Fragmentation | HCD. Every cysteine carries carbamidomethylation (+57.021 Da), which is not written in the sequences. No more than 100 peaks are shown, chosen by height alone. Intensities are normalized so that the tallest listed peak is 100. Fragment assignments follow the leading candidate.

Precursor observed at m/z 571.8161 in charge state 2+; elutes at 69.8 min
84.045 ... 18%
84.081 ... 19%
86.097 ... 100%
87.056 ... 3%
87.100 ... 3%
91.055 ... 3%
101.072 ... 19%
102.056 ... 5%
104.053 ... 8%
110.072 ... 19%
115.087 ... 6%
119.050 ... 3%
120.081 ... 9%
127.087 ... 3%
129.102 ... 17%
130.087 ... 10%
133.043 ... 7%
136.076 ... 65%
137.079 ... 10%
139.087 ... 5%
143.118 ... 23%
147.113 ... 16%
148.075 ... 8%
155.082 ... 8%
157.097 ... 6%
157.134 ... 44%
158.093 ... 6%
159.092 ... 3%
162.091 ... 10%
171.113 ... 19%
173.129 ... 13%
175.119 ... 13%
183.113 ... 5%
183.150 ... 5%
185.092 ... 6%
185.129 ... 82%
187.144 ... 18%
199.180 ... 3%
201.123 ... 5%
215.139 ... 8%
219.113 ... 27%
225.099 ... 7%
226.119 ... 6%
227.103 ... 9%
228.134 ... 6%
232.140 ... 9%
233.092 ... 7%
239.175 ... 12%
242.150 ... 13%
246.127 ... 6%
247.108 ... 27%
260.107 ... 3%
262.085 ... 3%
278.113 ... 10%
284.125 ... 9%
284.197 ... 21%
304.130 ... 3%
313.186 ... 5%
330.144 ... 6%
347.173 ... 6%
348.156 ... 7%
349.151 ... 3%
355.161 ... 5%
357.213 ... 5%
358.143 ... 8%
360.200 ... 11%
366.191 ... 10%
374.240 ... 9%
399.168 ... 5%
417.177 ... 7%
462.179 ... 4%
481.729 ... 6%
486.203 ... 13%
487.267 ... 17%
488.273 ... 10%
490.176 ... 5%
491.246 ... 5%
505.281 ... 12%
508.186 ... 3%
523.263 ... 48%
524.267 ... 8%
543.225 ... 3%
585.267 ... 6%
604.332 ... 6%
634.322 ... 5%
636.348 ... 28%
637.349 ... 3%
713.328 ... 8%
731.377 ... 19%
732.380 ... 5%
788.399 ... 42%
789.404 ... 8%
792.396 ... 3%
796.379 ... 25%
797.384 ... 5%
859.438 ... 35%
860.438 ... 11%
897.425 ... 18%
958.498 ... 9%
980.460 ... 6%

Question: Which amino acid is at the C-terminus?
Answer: That is lysine (K).

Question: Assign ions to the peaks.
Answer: 147.113 is y1, 374.240 is y3, 505.281 is y4, 634.322 is y5, 731.377 is y6, 366.191 is y6(2+), 788.399 is y7, 859.438 is y8, 958.498 is y9, 185.129 is b2, 284.197 is b3, 129.102 is y1-18, 130.087 is y1-17, 357.213 is y3-17, 487.267 is y4-18, 157.134 is a2, 226.119 is internal-AGP, 228.134 is internal-VAG, 242.150 is internal-AVA, 284.125 is internal-GPE, 355.161 is internal-AGPE, 358.143 is internal-PEM, 486.203 is internal-PEMQ, 585.267 is internal-PEMQV, 84.045 is imm(E-18), 84.081 is imm(K-17), 86.097 is imm(L/I), 101.072 is imm(Q), 102.056 is imm(E), 104.053 is imm(M), 87.100 is imm(L/I) iso1, 488.273 is y4-18 iso1, 732.380 is y6 iso1, 789.404 is y7 iso1, 860.438 is y8 iso1

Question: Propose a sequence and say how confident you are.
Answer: LAVAGPEMQVK
Assignment confidence: high

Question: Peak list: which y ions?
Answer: y1, y3, y4, y5, y6, y7, y8 and y9.

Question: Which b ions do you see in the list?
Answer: b2 and b3.

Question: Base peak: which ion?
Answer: That peak, m/z 86.097, is imm(L/I): the immonium ion of leucine or isoleucine.